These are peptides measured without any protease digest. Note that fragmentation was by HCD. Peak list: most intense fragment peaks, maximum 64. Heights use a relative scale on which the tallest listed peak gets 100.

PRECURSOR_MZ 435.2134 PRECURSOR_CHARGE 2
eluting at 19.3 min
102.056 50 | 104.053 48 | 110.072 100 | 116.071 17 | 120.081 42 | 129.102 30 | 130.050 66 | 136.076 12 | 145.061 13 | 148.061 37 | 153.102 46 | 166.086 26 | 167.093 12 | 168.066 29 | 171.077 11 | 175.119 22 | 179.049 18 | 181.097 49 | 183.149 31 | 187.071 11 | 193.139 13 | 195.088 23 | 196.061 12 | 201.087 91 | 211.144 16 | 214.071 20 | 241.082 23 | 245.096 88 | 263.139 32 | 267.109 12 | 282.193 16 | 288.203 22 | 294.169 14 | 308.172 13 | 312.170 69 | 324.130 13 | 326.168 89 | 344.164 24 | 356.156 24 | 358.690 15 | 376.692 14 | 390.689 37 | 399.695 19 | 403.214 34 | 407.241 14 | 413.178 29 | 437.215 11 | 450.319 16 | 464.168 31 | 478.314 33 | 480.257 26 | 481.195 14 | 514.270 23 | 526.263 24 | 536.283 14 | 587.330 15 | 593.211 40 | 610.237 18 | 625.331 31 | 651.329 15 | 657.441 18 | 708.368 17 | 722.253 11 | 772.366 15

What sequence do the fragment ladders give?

At charge 2+, a precursor m/z of 435.2134 gives a neutral mass of 868.412 Da.

y series, read from the C-terminus, starting from water plus a proton (19.018):
y ion 356.156: +337.138 = a gap that this step does not resolve
y ion 413.178: +57.022 = G
y ion 526.263: +113.085 = L/I
y ion 625.331: +99.068 = V
y ion 772.366: +147.035 = M(+15.99)
From the end of the y ladder to the whole peptide (MH+): 97.05 = P

With a proton (1.007) as the starting point, the b ladder from the N-terminus reads:
b2 245.096: +244.089 = tentatively D + E, or M(+15.99) + P, order unknown
b3 344.164: +99.068 = V
b5 514.270: +170.106 = tentatively A + V, or G + L/I, order unknown
b6 651.329: +137.059 = H
Interval from the last b ion to the full peptide (MH+ less H2O): 200.08 = tentatively A + E, or C + P, order unknown

What the steps support is PM[Oxidation]VLGH<gap 200.08>; they leave the rest open. L stands for leucine or isoleucine, which have the same mass.

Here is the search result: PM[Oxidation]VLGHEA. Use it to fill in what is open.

Gap 200.08 -> EA (200.080)
Peptide mass: 868.411 Da (calculated).

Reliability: confident, 99%
Fragment assignments:
356.156: y3
413.178: y4
526.263: y5
625.331: y6
772.366: y7
245.096: b2
344.164: b3
514.270: b5
651.329: b6
326.168: b6++
390.689: b7++
201.087: y2-H2O
708.368: y7-CH4SO
181.097: b2-CH4SO
587.330: b6-CH4SO
403.214: p-CH4SO++
308.172: internal LGH
324.130: internal GHE
407.241: internal VLGH
437.215: internal LGHE
102.056: imm. E
104.053: imm. M
110.072: imm. H